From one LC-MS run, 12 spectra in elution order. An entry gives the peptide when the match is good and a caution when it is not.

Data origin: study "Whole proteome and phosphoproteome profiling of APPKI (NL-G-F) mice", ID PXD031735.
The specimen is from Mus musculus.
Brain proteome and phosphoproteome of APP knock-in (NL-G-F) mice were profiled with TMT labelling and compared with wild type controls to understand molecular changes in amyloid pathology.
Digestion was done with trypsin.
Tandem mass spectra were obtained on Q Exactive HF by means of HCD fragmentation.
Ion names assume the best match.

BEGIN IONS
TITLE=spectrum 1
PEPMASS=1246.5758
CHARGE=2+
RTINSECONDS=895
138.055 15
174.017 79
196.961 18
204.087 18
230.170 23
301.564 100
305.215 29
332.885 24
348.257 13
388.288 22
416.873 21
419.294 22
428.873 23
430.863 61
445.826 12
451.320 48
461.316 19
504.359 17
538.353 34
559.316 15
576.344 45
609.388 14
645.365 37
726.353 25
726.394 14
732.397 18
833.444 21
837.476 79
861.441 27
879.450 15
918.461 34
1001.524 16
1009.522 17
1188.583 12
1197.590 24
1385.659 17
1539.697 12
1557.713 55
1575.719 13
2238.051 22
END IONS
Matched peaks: y1 451.320 | y2 538.353 | y6 837.476 | y8 1009.522 | b1 461.316 | b2 576.344 | b5 879.450 | b2-17 559.316 | b3-18 645.365 | b4-18 732.397 | b5-18 861.441 | b6-18 918.461 | b11-98 1385.659 | b13-98 1557.713 | precursor-98^2 1197.590 | whole tag 305.215
Putative peptide: [TMTpro]-RDSSEGPPGS[Phospho]EGDGGGQSK[TMTpro]
Match confidence: low, 45%
Alternative assignments: [TMTpro]-RDS[Phospho]SEGPPGSEGDGGGQSK[TMTpro] [very low, 25%]; [TMTpro]-RDSS[Phospho]EGPPGSEGDGGGQSK[TMTpro] [very low, 20%]
The peaks do not settle the modification site.

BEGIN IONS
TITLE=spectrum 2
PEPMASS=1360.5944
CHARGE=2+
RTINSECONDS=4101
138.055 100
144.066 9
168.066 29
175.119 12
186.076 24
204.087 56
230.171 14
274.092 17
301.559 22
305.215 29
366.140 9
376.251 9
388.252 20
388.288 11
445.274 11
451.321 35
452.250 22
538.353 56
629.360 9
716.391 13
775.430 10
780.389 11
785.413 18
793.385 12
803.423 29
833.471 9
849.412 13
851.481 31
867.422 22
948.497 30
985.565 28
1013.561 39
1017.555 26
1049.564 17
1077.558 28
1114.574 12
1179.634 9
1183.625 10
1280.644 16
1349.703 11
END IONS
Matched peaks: y1 451.321 | y2 538.353 | y5 851.481 | b1 452.250 | b5 780.389 | b6 867.422 | b8 1077.558 | y5-18 833.471 | y7-98 1017.555 | b2-64 445.274 | b4-64 629.360 | b5-64 716.391 | b6-64 803.423 | b6-18 849.412 | b8-64 1013.561 | a8 1049.564 | whole tag 305.215
Putative peptide: [TMTpro]-M[Oxidation]GPSSSPIPS[Phospho]PS[Phospho]PS[Phospho]PTDSK[TMTpro]
Match confidence: high, 85%
Alternative assignments: nothing close

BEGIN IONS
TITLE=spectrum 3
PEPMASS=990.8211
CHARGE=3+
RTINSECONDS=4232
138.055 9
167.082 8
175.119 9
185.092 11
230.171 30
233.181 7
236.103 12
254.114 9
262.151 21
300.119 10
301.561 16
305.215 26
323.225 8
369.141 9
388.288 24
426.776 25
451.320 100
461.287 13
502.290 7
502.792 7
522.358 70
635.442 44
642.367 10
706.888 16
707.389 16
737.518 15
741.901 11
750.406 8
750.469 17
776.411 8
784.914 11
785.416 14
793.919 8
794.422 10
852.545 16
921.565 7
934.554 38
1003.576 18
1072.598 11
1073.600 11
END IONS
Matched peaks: y1 451.320 | y2 522.358 | y3 635.442 | y4 750.469 | y6 934.554 | b1 737.518 | b2 852.545 | b2^2 426.776 | y7-98 1003.576 | y7-98^2 502.290 | b3-98 921.565 | b3-98^2 461.287 | b6-98^2 642.367 | b7-98^2 706.888 | b8-98^2 750.406 | b9-98^2 793.919 | int SP-18 167.082 | int SP 185.092 | int PSD 300.119 | whole tag 305.215 | y7-98^2 isotope 502.792 | b7-98^2 isotope 707.389 | b9-98^2 isotope 794.422
Putative peptide: [TMTpro]-K[TMTpro]DS[Phospho]FSQESSPSS[Phospho]PSDLAK[TMTpro] at M+1
Match confidence: high, 90%
Alternative assignments: nothing close

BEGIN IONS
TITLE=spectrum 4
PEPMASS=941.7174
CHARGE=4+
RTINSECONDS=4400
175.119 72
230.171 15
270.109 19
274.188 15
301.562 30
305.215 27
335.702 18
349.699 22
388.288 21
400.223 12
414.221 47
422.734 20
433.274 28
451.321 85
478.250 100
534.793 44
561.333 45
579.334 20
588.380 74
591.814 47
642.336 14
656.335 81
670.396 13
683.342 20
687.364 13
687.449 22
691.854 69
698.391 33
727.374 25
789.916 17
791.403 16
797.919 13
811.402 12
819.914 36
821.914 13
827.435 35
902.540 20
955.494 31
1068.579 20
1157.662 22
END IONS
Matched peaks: y1 451.321 | y2 588.380 | y3 687.449 | y5 902.540 | y8 1157.662 | y8^2 579.334 | b1 433.274 | b2 561.333 | b3 698.391 | b3^2 349.699 | b4 827.435 | b4^2 414.221 | b5 955.494 | b5^2 478.250 | b6 1068.579 | b6^2 534.793 | b7^2 591.814 | b8^2 656.335 | b9^2 691.854 | b10^2 727.374 | b11^2 791.403 | b12^2 819.914 | y10-98^2 687.364 | y13-98^2 821.914 | b9-17^2 683.342 | b12-17^2 811.402 | a3 670.396 | int PGD 270.109 | whole tag 305.215
Putative peptide: [TMTpro]-QQHEQLNEAAQGILTGPGDM[Oxidation]S[Phospho]PSASQVHK[TMTpro] at M+1
Match confidence: very high, 98%
Alternative assignments: nothing close

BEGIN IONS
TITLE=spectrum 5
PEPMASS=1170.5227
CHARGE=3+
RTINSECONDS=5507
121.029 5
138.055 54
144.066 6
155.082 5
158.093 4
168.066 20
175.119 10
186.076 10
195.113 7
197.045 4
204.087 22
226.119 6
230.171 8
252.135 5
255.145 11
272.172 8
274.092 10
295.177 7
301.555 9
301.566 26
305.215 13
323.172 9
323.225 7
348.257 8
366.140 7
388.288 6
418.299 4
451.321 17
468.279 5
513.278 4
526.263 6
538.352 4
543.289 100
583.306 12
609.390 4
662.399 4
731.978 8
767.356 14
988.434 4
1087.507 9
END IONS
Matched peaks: y1 175.119 | y2 272.172 | y5 543.289 | y9 988.434 | y10 1087.507 | b1 468.279 | b2 583.306 | y1-17 158.093 | y2-17 255.145 | y5-17 526.263 | b4-98 767.356 | whole tag 305.215
Putative peptide: [TMTpro]-YDS[Phospho]DGEK[TMTpro]S[Phospho]DDNLVVDVSNEDPSSPR at M+2
Match confidence: high, 85%
Alternative assignments: nothing close

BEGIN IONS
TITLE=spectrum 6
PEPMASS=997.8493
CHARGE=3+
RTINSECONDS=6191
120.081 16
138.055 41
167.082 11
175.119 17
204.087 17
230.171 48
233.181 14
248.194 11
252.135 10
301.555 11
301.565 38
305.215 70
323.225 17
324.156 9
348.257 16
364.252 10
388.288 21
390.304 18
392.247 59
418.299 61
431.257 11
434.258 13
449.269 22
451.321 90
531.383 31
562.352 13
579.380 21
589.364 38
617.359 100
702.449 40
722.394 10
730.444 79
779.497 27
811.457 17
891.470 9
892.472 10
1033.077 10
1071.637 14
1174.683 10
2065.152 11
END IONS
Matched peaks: y1 451.321 | y2 579.380 | y4 779.497 | b1 392.247 | b2 449.269 | b4 617.359 | b5 730.444 | y2-17 562.352 | b2-18 431.257 | a1 364.252 | a4 589.364 | a5 702.449 | int PPE 324.156 | whole tag 305.215
Putative peptide: [TMTpro]-SGPALPPEGTLARS[Phospho]PS[Phospho]IDSIQK[TMTpro] at M+2
Match confidence: low, 45%
Alternative assignments: [TMTpro]-SGPALPPEGT[Phospho]LARS[Phospho]PSIDSIQK[TMTpro] at M+2 [very low, 25%]; [TMTpro]-SGPALPPEGT[Phospho]LARSPS[Phospho]IDSIQK[TMTpro] at M+2 [very low, 15%]
The peaks do not settle the modification site.

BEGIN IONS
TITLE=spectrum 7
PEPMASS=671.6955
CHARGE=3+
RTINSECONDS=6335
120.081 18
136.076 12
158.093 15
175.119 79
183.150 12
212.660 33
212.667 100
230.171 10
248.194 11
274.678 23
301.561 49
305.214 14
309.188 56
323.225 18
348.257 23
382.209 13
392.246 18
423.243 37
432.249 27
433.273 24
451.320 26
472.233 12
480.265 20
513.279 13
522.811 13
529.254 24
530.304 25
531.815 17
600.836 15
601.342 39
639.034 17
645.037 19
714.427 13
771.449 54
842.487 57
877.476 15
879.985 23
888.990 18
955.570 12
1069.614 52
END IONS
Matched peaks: y1 175.119 | y5 530.304 | y6 601.342 | y7 714.427 | y8 771.449 | y9 842.487 | y10 955.570 | y11 1069.614 | b1 392.246 | b2^2 274.678 | b5^2 472.233 | b6^2 529.254 | y1-17 158.093 | y5-17 513.279 | b3-98^2 309.188 | b5-98^2 423.243 | b6-98^2 480.265 | b9-98^2 600.836 | whole tag 305.214
Putative peptide: [TMTpro]-SRS[Phospho]LN[Deamidated]NIAGLAGNALR at M+1
Match confidence: high, 90%
Alternative assignments: nothing close

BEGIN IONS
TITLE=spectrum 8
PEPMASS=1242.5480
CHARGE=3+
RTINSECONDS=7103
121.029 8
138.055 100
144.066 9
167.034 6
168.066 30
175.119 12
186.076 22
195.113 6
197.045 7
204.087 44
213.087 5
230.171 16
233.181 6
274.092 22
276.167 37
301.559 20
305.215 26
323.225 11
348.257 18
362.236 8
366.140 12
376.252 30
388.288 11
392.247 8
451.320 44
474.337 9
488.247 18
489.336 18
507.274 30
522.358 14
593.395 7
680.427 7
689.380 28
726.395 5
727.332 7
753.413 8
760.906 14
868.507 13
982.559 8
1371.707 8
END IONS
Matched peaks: y1 451.320 | y2 522.358 | y3 593.395 | y4 680.427 | y6 868.507 | y11 1371.707 | b1 392.247 | b2 507.274 | b4-98 689.380 | whole tag 305.215
Putative peptide: [TMTpro]-SDIS[Phospho]PLT[Phospho]PRESS[Phospho]PLYS[Phospho]PGFSDSTSAAK[TMTpro]
Match confidence: low, 40%
Alternative assignments: [TMTpro]-SDIS[Phospho]PLTPRES[Phospho]S[Phospho]PLYS[Phospho]PGFSDSTSAAK[TMTpro] [very low, 10%]; [TMTpro]-SDIS[Phospho]PLT[Phospho]PRES[Phospho]S[Phospho]PLYSPGFSDSTSAAK[TMTpro] [very low, 10%]; [TMTpro]-SDIS[Phospho]PLT[Phospho]PRES[Phospho]SPLYS[Phospho]PGFSDSTSAAK[TMTpro] [very low, 10%]
The peaks do not settle the modification site.

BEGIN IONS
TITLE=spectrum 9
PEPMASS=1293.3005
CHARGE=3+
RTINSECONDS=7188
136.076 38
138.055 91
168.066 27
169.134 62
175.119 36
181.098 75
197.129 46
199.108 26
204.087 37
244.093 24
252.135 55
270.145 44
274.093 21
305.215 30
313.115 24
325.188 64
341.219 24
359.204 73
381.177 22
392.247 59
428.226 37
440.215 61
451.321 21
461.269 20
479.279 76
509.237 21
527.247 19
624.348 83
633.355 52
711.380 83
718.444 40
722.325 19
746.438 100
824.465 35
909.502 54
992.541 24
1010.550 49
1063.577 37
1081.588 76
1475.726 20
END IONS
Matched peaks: y1 175.119 | y3 359.204 | y6 722.325 | b1 392.247 | b2 479.279 | b4 633.355 | b5 746.438 | b6 909.502 | b7 1010.550 | b8 1081.588 | y4-98 428.226 | y6-98 624.348 | y7-98 711.380 | y8-98 824.465 | b2-18 461.269 | b7-18 992.541 | b8-18 1063.577 | a5 718.444 | int PV-28 169.134 | int PT-18 181.098 | int PV 197.129 | int PT 199.108 | int QD 244.093 | int TAP-18 252.135 | int TAP 270.145 | int PVQ 325.188 | int PVQD 440.215 | int PVQDS 527.247 | Y immonium 136.076 | whole tag 305.215
Putative peptide: [TMTpro]-SSPGLYTAPVQDSLQPTAVSPTYSSDISPVS[Phospho]PSR at M+2
Match confidence: low, 50%
Alternative assignments: [TMTpro]-SSPGLYTAPVQDSLQ[Deamidated]PTAVSPTYSSDISPVS[Phospho]PSR at M+1 [very low, 20%]; [TMTpro]-SSPGLYTAPVQ[Deamidated]DSLQPTAVSPTYSSDISPVS[Phospho]PSR at M+1 [very low, 20%]
The 1 Da shift has two readings: isotope or deamidation.

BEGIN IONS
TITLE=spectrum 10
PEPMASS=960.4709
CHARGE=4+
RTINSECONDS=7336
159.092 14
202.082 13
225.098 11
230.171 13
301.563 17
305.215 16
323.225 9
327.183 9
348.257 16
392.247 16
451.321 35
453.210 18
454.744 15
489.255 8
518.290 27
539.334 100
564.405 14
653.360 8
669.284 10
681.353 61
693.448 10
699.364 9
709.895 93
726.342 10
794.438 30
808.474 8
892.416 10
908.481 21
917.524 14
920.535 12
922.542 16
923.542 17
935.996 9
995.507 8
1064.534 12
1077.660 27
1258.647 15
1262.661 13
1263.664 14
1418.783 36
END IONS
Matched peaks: y1 451.321 | y2 564.405 | y3 693.448 | y4 808.474 | y6 1077.660 | y6^2 539.334 | y9 1418.783 | y9^2 709.895 | y13^2 935.996 | b1 392.247 | b5 892.416 | b3-98 518.290 | b4-98 681.353 | b5-98 794.438 | b6-98 908.481 | b7-98 995.507 | int NS 202.082 | int HS 225.098 | int HSLD 453.210 | int PEDIRD 726.342 | W immonium 159.092 | whole tag 305.215
Putative peptide: [TMTpro]-SGS[Phospho]YLNSSINSAWSEHSLDPEDIRDELK[TMTpro] at M+1
Match confidence: high, 85%
Alternative assignments: nothing close

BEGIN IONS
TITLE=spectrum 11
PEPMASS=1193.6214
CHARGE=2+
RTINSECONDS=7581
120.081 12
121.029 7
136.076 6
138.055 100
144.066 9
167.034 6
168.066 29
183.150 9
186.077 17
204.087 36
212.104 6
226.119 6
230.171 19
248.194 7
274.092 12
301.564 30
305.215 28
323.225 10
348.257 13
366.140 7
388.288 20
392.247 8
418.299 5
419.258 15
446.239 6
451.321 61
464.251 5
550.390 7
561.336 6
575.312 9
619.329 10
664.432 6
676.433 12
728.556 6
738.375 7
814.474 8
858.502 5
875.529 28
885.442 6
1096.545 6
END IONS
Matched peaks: y1 451.321 | y2 550.390 | y3 664.432 | y5 875.529 | b1 419.258 | y5-17 858.502 | b3-98 575.312 | b4-98 738.375 | b5-98 885.442 | F immonium 120.081 | Y immonium 136.076 | whole tag 305.215
Putative peptide: [TMTpro]-NSS[Phospho]YFVEWIPNNVK[TMTpro] at M+1
Match confidence: low, 60%
Alternative assignments: [TMTpro]-NS[Phospho]SYFVEWIPNNVK[TMTpro] at M+1 [very low, 25%]
The peaks do not settle the modification site.

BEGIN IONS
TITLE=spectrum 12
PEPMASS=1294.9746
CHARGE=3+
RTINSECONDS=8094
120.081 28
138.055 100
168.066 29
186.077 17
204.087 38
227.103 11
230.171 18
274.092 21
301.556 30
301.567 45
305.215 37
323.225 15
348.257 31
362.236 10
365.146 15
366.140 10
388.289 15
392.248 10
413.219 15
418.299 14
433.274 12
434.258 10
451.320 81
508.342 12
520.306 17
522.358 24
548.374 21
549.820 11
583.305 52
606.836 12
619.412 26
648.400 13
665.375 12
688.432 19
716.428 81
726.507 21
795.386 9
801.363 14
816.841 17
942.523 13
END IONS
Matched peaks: y1 451.320 | y2 522.358 | y3 619.412 | b1 362.236 | b2 433.274 | b3 520.306 | b5 716.428 | b7 942.523 | y4-98 688.432 | F immonium 120.081 | whole tag 305.215
Putative peptide: [TMTpro]-GASPVPES[Phospho]SLTADLLSVDAFAAPSPASTAS[Phospho]PAK[TMTpro] at M+2
Match confidence: very low, 25%
Alternative assignments: [TMTpro]-GASPVPESSLTADLLSVDAFAAPS[Phospho]PASTAS[Phospho]PAK[TMTpro] at M+2 [very low, 20%]; [TMTpro]-GASPVPESS[Phospho]LTADLLSVDAFAAPSPASTAS[Phospho]PAK[TMTpro] at M+2 [very low, 20%]; [TMTpro]-GASPVPESSLTADLLSVDAFAAPSPAS[Phospho]TAS[Phospho]PAK[TMTpro] at M+2 [very low, 10%]
The peaks do not settle the modification site.